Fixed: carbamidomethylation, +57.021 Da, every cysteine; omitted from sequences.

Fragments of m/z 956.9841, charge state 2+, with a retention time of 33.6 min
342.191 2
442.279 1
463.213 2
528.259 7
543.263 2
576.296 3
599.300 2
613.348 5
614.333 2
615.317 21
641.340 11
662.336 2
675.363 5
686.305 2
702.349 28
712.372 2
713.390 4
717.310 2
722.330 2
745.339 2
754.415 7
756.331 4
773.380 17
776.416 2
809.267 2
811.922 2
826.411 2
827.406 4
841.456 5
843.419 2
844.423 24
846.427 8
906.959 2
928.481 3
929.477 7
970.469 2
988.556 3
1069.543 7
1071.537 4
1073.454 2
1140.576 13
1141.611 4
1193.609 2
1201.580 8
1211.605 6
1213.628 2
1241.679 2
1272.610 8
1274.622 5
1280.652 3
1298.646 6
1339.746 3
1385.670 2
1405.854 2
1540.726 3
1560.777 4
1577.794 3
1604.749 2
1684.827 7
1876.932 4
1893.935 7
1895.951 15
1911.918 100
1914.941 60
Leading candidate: VEIDALADEIAASPQNTR
Confidence in the match: 99%
Calculated mass: 1911.9538 Da | Precursor error: -0.1 ppm | Explained intensity: 37% | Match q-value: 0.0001 | Source protein: Serine/threonine-protein kinase ATG1 (PDIGIT_LOCUS14918, A0A9W4XS98) | Position in protein: 515-532 | Residues the ladder does not order: V1-E2, I3-A5, E9-I10, P14-R18
Marked peaks: b5 at 528.259, a6 at 613.348, y5 at 615.317, b6 at 641.340, y6 at 702.349, b7 at 712.372, y7 at 773.380, y8-H2O at 826.411, b8 at 827.406, y8 at 844.423, b10 at 1069.543, b11 at 1140.576, b12-H2O at 1193.609, y11 at 1201.580, b12 at 1211.605, y12 at 1272.610, b13-H2O at 1280.652, b13 at 1298.646, y13 at 1385.670, y16 at 1684.827

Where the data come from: The sample originates from Periconia digitata. Digestion was done with trypsin. Acquisition instrument: timsTOF Pro.